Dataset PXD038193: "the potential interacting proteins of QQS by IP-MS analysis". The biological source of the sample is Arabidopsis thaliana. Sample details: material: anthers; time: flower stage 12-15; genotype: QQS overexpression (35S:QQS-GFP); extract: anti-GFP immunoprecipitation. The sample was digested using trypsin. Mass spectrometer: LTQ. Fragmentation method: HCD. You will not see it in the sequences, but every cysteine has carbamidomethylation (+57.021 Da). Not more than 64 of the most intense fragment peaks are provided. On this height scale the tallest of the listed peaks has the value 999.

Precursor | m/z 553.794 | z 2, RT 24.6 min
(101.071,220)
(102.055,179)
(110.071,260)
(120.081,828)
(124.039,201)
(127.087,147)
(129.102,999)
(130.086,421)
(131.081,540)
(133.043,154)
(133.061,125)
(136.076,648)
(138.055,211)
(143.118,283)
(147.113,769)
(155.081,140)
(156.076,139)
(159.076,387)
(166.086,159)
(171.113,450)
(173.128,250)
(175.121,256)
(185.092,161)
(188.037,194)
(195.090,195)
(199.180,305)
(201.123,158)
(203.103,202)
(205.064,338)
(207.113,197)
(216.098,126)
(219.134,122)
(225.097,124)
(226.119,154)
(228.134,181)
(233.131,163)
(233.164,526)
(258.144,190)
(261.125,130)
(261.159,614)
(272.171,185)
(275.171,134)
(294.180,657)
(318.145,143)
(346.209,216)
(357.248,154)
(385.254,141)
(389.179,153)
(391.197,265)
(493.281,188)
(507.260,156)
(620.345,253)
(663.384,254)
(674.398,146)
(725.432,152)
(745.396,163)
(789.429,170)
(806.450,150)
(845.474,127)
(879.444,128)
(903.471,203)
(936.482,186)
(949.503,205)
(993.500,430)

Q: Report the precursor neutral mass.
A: By the relation M = (m/z − 1.00728) × 2, M is 1105.573 Da.

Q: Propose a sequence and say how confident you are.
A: LGGSEGLFAQK, high

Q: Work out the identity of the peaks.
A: 101.071 is imm Q, 102.055 is imm E, 120.081 is imm F, 129.102 is y1-H2O, 130.086 is y1-NH3, 143.118 is a2, 147.113 is y1, 171.113 is b2, 228.134 is b3, 258.144 is y2-NH3, 275.171 is y2, 346.209 is y3, 493.281 is y4, 663.384 is y6, 936.482 is y9, 993.500 is y10

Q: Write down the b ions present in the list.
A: b2 and b3.

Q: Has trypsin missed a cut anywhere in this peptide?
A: No, none.

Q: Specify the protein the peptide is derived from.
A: Pyrophosphate--fructose 6-phosphate 1-phosphotransferase subunit alpha 1 (PFP-ALPHA1, Q9SYP2), residues 125 to 135; number of other genes with the same peptide: 2.